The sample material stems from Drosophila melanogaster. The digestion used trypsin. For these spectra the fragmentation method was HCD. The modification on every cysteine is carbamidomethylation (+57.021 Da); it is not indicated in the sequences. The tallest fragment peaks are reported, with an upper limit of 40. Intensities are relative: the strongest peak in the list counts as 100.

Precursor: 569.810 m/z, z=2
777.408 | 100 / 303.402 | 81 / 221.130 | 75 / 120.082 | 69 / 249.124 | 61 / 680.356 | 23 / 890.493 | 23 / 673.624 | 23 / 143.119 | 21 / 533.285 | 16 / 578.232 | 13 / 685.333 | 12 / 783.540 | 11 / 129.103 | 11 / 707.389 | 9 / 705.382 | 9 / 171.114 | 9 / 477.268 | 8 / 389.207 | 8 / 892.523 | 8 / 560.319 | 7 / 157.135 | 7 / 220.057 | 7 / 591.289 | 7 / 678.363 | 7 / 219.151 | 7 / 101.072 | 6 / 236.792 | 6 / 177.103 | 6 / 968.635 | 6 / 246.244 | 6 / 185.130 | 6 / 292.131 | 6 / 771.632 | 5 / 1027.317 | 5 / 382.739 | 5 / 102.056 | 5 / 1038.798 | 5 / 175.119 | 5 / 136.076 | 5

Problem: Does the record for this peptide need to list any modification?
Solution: None to report.

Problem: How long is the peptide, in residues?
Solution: Length: 10 residues.

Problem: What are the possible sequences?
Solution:
* TFLPFGFGPR (0.99)

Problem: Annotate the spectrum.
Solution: {"777.408": "y7", "221.130": "a2", "120.082": "imm(F)", "249.124": "b2", "680.356": "y6", "890.493": "y8", "533.285": "y5", "389.207": "y7 2+", "175.119": "y1"}

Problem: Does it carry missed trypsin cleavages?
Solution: Count: 0.